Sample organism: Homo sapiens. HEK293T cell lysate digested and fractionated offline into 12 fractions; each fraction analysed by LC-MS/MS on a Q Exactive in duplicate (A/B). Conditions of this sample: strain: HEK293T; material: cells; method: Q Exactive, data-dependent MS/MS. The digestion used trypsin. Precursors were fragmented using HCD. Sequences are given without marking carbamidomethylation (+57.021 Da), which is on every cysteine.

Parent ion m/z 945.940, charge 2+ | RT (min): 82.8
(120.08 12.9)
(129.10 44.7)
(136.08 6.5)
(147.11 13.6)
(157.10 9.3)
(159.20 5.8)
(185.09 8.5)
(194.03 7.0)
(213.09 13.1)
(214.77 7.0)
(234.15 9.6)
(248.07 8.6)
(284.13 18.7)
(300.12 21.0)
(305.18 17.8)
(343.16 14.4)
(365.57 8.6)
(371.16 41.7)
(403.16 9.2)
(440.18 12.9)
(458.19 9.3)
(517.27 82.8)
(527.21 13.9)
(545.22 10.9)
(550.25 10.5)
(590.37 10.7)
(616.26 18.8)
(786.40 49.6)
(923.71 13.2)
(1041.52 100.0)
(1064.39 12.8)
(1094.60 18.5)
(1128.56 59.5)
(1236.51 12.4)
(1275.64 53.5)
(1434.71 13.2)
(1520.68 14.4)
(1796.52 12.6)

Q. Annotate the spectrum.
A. 1041.52 is y11; 517.27 is y5; 1128.56 is y12; 1275.64 is y13; 786.40 is y8; 129.10 is y1-H2O; 371.16 is b4; 300.12 is b3; 616.26 is b7; 284.13 is internal-PDA; 305.18 is y3; 343.16 is a4; 527.21 is b6-H2O; 147.11 is y1; 213.09 is internal-PD; 440.18 is b5-H2O; 120.08 is F immonium; 545.22 is b6; 157.10 is a2; 458.19 is b5; 185.09 is b2

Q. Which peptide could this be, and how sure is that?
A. SPDASSAFSPASPATPN[+0.9840]GTK
Match confidence: firm

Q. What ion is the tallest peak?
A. Ion y11 is the peak at m/z 1041.52: the last 11 residues (PASPATPNGTK), charge 1+.

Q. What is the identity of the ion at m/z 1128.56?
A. mz=1128.56; ion=y12; description=the last 12 residues (SPASPATPNGTK), charge 1+

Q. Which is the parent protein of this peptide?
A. mRNA export factor GLE1 (GLE1, Q53GS7), residues 88 to 107.